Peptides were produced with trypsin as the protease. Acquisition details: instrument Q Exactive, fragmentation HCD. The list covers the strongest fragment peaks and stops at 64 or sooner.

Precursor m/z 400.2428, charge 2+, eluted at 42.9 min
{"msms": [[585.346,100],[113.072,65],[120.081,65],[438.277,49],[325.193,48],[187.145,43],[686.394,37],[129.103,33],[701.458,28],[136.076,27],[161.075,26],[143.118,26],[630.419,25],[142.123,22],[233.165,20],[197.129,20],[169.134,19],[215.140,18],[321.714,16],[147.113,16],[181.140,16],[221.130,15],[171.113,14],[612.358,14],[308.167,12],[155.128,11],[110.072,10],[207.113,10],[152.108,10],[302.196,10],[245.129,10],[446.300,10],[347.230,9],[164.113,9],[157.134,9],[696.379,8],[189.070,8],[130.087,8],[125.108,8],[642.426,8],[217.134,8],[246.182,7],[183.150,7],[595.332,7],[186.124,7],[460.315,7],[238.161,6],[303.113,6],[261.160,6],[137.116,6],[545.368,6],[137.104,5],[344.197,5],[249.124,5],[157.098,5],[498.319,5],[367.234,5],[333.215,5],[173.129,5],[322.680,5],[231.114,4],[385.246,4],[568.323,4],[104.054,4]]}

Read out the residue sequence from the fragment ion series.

Precursor m/z = 400.2428, charge = 2+, neutral mass = 798.471 Da.

y ladder from the C-terminus, baseline water + proton = 19.018:
y1 181.140: +162.122 = R(+6.02)
y2 238.161: +57.021 = G
y3 325.193: +87.032 = S
y4 438.277: +113.084 = L/I
y5 585.346: +147.069 = F
y6 686.394: +101.048 = T
The gap from the last y ion to the whole peptide (MH+) is 113.08, which corresponds to L/I

The peptide LTFISGR[+6.0201] is the match, with a theoretical mass of 798.470 Da. The steps do not tell L from I, so the letters chosen there are not shown by the ladders.

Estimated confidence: very strong
Fragment annotation:
- 181.140: y1
- 238.161: y2
- 325.193: y3
- 438.277: y4
- 585.346: y5
- 686.394: y6
- 215.140: b2
- 164.113: y1-NH3
- 308.167: y3-NH3
- 568.323: y5-NH3
- 197.129: b2-H2O
- 344.197: b3-H2O
- 187.145: a2
- 221.130: int TF-CO
- 231.114: int TF-H2O
- 233.165: int FI-CO
- 249.124: int TF
- 261.160: int FI
- 120.081: immonium F